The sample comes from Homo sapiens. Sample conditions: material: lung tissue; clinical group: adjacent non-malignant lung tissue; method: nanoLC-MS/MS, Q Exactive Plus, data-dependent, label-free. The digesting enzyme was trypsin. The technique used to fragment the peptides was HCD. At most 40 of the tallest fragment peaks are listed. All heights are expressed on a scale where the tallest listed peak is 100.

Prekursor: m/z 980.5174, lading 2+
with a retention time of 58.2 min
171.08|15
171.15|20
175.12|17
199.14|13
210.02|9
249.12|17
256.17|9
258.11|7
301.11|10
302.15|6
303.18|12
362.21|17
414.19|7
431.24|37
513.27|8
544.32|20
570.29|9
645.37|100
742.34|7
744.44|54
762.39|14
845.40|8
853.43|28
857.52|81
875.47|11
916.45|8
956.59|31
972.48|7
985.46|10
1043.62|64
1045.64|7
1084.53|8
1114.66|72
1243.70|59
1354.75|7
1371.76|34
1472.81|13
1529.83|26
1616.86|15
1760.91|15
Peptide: VVGSSGTQEASVLVTIQQR selected as M+1 - strong, 90%
Modifications: none
Backbone bonds with an ion: 17 of 18
Taxon: Homo sapiens
Neutral mass: 1959.020 Da (M+1 peak)
Labelled peaks:
175.12	y1 +R
303.18	y2 +Q
431.24	y3 +Q
544.32	y4 +I
645.37	y5 +T
744.44	y6 +V
857.52	y7 +L
956.59	y8 +V
1043.62	y9 +S
1114.66	y10 +A
1243.70	y11 +E
1371.76	y12 +Q
1472.81	y13 +T
1529.83	y14 +G
1616.86	y15 +S
1760.91	y17 +GS
199.14	b2 +VV
256.17	b3 +G
845.40	b9
916.45	b10 +A
1354.75	y12-NH3
570.29	b7-H2O
985.46	b11-H2O
1084.53	b12-H2O
171.15	a2
258.11	int. QE